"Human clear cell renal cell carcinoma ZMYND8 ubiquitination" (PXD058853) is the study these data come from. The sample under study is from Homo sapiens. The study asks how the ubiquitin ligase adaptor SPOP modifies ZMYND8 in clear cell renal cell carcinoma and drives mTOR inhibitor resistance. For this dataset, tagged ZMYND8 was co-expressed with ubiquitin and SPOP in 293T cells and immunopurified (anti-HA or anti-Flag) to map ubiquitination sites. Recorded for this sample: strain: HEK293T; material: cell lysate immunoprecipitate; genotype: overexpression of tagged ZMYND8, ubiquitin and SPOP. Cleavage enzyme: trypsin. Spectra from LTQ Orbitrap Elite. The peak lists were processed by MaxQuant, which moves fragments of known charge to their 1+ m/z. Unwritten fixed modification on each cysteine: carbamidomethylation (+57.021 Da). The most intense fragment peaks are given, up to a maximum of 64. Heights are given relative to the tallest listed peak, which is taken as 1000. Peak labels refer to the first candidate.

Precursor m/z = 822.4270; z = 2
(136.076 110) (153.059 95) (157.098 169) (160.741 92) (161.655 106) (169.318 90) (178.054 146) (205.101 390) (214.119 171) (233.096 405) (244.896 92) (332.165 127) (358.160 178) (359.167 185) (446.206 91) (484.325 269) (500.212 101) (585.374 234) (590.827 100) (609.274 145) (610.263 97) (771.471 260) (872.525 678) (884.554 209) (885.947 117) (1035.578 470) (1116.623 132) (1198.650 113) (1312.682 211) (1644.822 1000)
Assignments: 484.325: y4, 585.374: y5, 771.471: y7, 872.525: y8, 1035.578: y9, 1198.650: y10, 1312.682: y11, 233.096: b2, 332.165: b3, 446.206: b4, 609.274: b5, 590.827: y10-H2O²⁺, 205.101: a2, 214.119: int VN, 136.076: immonium Y
Hits:
  TMVNYYTSVTPVLR: almost certain, 99%
Modified residues: none
Chemical formula: C74H118N18O22S
Calculated monoisotopic mass: 1642.8389 Da
Precursor error: +0.3 ppm
Cleavages seen: 8 of 13
Source protein: Polypyrimidine tract-binding protein 1 (PTBP1, P26599)
Species: Homo sapiens
Observed mass: 1642.839 Da
Order taken from the database: T1-M2, S8-V9, P11-R14